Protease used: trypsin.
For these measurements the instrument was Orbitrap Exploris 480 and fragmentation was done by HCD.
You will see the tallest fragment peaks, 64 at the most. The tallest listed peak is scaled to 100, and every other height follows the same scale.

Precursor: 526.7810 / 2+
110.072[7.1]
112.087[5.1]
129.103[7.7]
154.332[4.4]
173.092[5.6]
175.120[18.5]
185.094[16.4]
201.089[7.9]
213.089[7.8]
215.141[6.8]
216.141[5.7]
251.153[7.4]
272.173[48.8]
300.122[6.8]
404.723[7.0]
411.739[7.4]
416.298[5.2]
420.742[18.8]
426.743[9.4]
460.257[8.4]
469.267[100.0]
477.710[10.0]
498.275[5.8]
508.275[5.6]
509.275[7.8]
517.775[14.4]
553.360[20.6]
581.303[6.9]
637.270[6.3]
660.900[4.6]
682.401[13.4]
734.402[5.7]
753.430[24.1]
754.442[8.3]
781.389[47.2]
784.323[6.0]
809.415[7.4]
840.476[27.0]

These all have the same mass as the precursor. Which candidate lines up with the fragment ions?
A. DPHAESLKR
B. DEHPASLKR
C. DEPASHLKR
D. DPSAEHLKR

D fits best.

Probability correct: 0.99
Ions assigned: 175.120 y1 | 416.298 y3 | 553.360 y4 | 682.401 y5 | 753.430 y6 | 840.476 y7 | 420.742 y7^2 | 469.267 y8^2 | 213.089 b2 | 300.122 b3 | 637.270 b6 | 411.739 y7-H2O^2 | 460.257 y8-H2O^2 | 185.094 a2 | 517.775 p-H2O^2 | 173.092 internal AE-CO | 201.089 internal AE | 251.153 internal HL | 110.072 Imm-H | 112.087 Imm-R-NH3